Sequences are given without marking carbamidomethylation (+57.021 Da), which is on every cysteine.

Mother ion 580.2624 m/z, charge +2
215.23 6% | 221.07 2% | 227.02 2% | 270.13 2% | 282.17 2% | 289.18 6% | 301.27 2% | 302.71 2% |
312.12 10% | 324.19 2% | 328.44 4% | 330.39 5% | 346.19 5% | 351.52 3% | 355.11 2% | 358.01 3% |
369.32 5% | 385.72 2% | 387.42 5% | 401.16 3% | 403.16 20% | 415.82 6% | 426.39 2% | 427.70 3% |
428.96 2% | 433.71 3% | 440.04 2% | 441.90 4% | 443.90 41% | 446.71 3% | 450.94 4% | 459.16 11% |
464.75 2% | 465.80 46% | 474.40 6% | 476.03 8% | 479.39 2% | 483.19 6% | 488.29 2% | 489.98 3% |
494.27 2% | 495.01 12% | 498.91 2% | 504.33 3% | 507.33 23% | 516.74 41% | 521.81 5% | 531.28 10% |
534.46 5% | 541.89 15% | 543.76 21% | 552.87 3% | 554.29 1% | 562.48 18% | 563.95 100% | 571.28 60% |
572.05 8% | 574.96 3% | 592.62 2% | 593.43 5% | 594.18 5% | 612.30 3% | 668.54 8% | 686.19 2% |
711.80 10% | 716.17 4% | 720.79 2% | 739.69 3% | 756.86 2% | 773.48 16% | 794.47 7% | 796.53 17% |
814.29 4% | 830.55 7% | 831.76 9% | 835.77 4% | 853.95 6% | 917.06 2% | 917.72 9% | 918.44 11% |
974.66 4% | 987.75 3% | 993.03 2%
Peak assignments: 289.18 -> y3 +GGR, 346.19 -> y4 +G, 403.16 -> y5 +G, 474.40 -> y6 +A, 531.28 -> y7 +G, 773.48 -> y10 +GGQ, 830.55 -> y11 +G, 917.72 -> y12 +S, 459.16 -> y12²⁺, 443.90 -> b7, 814.29 -> b12, 507.33 -> y14-H2O²⁺, 312.12 -> b5-H2O, 369.32 -> b6-H2O, 483.19 -> b8-H2O, 612.30 -> b9-NH3, 796.53 -> b12-H2O, 571.28 -> parent-H2O²⁺
ID: GAGGSGGGQGAGGGGR, firm
PTMs: none; Monoisotopic mass: 1158.5126 Da; Bonds covered: 9 of 15; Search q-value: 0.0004; Protein: Uncharacterized protein (TNCV_844411, A0A8X7BLG6); Taxon: Trichonephila clavipes; Neutral mass: 1158.510 Da; Residues the ladder does not order: G1-G4, G8-Q9, G14-R16

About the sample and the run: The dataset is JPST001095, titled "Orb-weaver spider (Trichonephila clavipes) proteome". The sample was taken from Trichonephila clavipes. Experimental condition: material: dragline silk. Enzymatic digestion was performed using trypsin. Instrument | LTQ Orbitrap. Expect fragment mass errors of up to 0.5 m/z.